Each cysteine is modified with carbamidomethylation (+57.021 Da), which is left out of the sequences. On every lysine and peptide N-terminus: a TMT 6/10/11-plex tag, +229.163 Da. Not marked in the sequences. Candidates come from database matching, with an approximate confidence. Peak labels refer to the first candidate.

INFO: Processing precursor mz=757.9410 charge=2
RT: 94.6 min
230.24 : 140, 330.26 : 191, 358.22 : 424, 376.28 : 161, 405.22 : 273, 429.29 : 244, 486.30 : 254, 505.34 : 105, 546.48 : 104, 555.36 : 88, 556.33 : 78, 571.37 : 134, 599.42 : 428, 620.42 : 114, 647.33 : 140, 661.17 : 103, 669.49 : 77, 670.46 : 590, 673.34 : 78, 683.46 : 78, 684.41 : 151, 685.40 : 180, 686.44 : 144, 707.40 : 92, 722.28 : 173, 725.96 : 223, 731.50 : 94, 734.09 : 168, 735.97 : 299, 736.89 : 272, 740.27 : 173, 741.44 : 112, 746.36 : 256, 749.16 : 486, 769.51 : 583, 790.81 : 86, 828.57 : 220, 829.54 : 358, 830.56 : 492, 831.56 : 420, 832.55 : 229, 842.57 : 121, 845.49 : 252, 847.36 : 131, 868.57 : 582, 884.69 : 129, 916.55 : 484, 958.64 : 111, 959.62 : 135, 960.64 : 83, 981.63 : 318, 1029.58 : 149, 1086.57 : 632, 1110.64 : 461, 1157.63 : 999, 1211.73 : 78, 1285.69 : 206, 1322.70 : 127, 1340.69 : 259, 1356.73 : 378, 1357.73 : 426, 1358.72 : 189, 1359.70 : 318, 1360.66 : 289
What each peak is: 405.22: y3 | 647.33: y5 | 746.36: y6 | 845.49: y7 | 916.55: y8 | 1029.58: y9 | 1086.57: y10 | 1157.63: y11 | 358.22: b1 | 429.29: b2 | 486.30: b3 | 599.42: b4 | 670.46: b5 | 769.51: b6 | 868.57: b7 | 981.63: b8 | 1110.64: b9 | 1211.73: b10 | 1340.69: b11 | 1322.70: b11-H2O | 330.26: a1 | 571.37: a4 | 749.16: p-H2O^2+
Best candidate: QAGLAVVLETER
Confidence: very high
Monoisotopic mass: 1513.8667 Da
Error: +0.5 ppm
Matched intensity: 53%
Backbone bonds with an ion: 11 of 11
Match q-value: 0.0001
Taxon: Homo sapiens
Stretches of unproven order: none

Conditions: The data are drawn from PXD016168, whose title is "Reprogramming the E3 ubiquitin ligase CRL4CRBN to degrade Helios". The sample analysed here came from Homo sapiens. Sample conditions: run type: fraction series; strain: Jurkat; material: cells; health: T-cell acute lymphoblastic leukemia cell line; time: 4 hours; tmt channels: vehicle (DMSO) x3, ALV1 1 µM, ALV2 1 µM; fraction: 6. Digested with trypsin. Fragmentation was carried out by CID, with Orbitrap Fusion Lumos as the instrument. Low-resolution MS/MS; allow 0.5 m/z on fragment masses.